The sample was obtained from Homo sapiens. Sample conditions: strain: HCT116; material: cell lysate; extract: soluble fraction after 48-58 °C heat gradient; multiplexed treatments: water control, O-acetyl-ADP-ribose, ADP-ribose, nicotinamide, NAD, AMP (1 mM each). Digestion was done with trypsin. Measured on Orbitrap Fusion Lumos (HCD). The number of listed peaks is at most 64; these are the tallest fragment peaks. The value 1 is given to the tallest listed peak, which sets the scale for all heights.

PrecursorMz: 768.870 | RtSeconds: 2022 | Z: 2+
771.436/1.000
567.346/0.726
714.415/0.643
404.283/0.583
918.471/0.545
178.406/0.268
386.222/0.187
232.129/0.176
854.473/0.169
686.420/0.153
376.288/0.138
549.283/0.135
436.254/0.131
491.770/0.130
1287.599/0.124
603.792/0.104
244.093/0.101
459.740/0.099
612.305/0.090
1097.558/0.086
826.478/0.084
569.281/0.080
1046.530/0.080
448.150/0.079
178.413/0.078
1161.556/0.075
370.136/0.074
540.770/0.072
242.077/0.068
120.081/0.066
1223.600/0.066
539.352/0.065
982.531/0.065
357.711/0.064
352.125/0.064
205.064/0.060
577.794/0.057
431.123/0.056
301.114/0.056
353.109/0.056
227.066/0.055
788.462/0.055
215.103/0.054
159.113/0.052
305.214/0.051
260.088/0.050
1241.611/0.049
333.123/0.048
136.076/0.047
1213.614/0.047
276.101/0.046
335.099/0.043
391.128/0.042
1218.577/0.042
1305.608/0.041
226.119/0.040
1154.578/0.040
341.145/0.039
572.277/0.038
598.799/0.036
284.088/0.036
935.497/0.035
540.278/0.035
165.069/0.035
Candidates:
- (+304.21)-VYFGM(+15.99)QDGSVN (0.99)
Elemental formula: C61[13C]7H102N14[15N]2O22S; Share of listed intensity explained: 70%; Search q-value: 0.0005; Protein match: Ribose-5-phosphate isomerase (RPIA, P49247); Position in protein: 294-304; Protein's organism: Homo sapiens; Neutral mass: 1535.725 Da
Fragment assignments:
120.081 → imm(F)
136.076 → imm(Y)
205.064 → int(GM(+15.99))
215.103 → y2-NH3
232.129 → y2
242.077 → int(DGS-H2O)
244.093 → int(QD)
260.088 → int(DGS)
276.101 → int(M(+15.99)Q)
301.114 → int(QDG)
305.214 → intact tag
333.123 → int(GM(+15.99)Q)
376.288 → a1
391.128 → int(M(+15.99)QD)
404.283 → b1
448.150 → int(GM(+15.99)QD)
539.352 → a2
567.346 → b2
686.420 → a3
714.415 → b3
771.436 → b4
854.473 → b5-CH4SO
918.471 → b5
982.531 → b6-CH4SO
1046.530 → b6
1097.558 → b7-CH4SO
1154.578 → b8-CH4SO
1161.556 → b7
1218.577 → b8
1241.611 → b9-CH4SO
1287.599 → b9-H2O
1305.608 → b9